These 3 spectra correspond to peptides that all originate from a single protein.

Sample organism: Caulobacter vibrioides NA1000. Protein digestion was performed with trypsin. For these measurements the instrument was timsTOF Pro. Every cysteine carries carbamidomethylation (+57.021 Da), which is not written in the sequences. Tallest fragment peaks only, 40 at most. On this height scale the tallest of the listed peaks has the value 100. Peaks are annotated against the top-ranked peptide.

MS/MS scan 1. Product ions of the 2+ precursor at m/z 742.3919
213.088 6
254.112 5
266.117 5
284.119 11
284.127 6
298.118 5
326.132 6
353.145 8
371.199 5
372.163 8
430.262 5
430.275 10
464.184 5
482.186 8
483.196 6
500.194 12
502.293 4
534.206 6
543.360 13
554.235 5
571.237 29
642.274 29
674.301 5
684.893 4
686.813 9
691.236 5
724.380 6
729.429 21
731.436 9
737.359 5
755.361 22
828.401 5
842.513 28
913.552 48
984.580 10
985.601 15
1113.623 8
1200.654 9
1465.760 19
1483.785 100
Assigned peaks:
- y4, 430.275
- y5, 543.360
- y7, 729.429
- y8, 842.513
- y9, 913.552
- y10, 984.580
- y11, 1113.623
- y12, 1200.654
- b2, 213.088
- b3, 284.127
- b5, 500.194
- b6, 571.237
- b7, 642.274
- b8, 755.361
- b3-18, 266.117
- b4-18, 353.145
- b5-18, 482.186
- b8-18, 737.359
- prec, 1483.785
Top candidate: DPASEAALDALLAAR
Posterior probability: 0.99

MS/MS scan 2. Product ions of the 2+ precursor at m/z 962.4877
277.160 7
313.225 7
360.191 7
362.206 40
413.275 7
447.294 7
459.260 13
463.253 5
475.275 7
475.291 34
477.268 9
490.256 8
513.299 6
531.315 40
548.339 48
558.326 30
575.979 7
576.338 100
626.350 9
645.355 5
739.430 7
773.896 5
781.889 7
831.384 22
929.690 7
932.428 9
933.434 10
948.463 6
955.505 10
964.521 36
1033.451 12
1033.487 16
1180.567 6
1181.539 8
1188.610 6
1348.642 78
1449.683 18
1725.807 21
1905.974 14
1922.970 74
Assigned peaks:
- y4, 490.256
- y7, 831.384
- y8, 932.428
- y9, 1033.487
- y10, 1180.567
- y12, 1348.642
- y13, 1449.683
- y14(2+), 781.889
- y15, 1725.807
- b3, 362.206
- b4, 475.291
- b5, 576.338
- b5-18, 558.326
- a4, 447.294
- int(VYLT), 477.268
- y8 iso1, 933.434
Top candidate: VVYLTPAFTTPDEDLSR
Posterior probability: 0.99

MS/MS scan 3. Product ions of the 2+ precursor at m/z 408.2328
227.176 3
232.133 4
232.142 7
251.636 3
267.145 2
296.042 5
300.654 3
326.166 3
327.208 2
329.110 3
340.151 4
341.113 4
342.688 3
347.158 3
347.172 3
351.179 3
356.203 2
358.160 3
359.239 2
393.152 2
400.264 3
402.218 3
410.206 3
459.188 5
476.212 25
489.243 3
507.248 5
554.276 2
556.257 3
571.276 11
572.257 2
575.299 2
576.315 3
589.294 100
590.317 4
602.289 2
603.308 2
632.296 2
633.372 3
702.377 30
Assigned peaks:
- y2, 232.142
- y3, 347.172
- y4, 476.212
- y5, 589.294
- y6, 702.377
- b2, 227.176
- y4-17, 459.188
- y5-18, 571.276
- y5-17, 572.257
- y6-18(2+), 342.688
- int(LED-18), 340.151
- int(LED), 358.160
Top candidate: LILEDGR
Posterior probability: 0.98

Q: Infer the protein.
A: Adenosylmethionine-8-amino-7-oxononanoate aminotransferase (bioA, A0A0H3C742).

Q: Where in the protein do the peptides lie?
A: LILEDGR (38-44), DPASEAALDALLAAR (182-196), VVYLTPAFTTPDEDLSR (392-408).

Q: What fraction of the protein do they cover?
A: A total of 39 of 420 residues (9%).